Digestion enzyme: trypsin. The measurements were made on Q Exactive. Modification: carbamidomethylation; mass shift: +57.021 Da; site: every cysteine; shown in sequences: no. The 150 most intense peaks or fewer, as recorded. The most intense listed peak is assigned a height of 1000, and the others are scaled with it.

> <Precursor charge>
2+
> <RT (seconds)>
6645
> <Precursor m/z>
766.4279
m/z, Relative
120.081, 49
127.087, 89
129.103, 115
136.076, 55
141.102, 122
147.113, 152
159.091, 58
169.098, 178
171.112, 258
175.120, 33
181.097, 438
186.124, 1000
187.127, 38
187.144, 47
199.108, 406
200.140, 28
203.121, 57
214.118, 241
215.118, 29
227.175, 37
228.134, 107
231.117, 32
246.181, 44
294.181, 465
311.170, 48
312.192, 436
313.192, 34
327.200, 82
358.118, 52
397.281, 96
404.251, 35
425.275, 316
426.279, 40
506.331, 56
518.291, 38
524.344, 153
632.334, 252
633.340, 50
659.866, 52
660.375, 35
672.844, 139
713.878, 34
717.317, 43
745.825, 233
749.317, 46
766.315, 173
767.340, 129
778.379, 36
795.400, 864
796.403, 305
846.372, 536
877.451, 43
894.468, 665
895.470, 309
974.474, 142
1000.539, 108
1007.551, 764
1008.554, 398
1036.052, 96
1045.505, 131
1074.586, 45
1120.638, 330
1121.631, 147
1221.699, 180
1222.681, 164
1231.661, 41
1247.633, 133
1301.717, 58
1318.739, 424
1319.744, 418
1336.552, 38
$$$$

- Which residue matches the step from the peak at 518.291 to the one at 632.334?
  The two peaks differ by 114.043; this matches asparagine (N), residue mass 114.043.

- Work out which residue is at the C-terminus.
  Residue: lysine (K).

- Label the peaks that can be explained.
  y1 +K (147.113), y2 +V (246.181), y4 +SA (404.251), y5 +N (518.291), y6 +N (632.334), y7 +Y (795.400), y8 +V (894.468), y9 +L (1007.551), y10 +I (1120.638), y11 +T (1221.699), y12 +P (1318.739), y12++ (659.866), b2 +NV (214.118), b3 +P (311.170), y1-H2O (129.103), y7-NH3 (778.379), y8-NH3 (877.451), y12-NH3 (1301.717), a2 (186.124), int(AV) (171.112), int(PT-H2O) (181.097), int(PT) (199.108), int(IL) (227.175), int(PTI-H2O) (294.181), int(PTI) (312.192), int(PTIL) (425.275), int(PTILV) (524.344), Y immonium (136.076), a2 isotope (187.127), int(PTI) isotope (313.192), int(PTIL) isotope (426.279), y6 isotope (633.340), y7 isotope (796.403), y8 isotope (895.470), y9 isotope (1008.554), y12 isotope (1319.744)

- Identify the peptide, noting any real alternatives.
  NVPTILVYNNSAVK (secure, 99%)

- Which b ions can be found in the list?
  b2 and b3.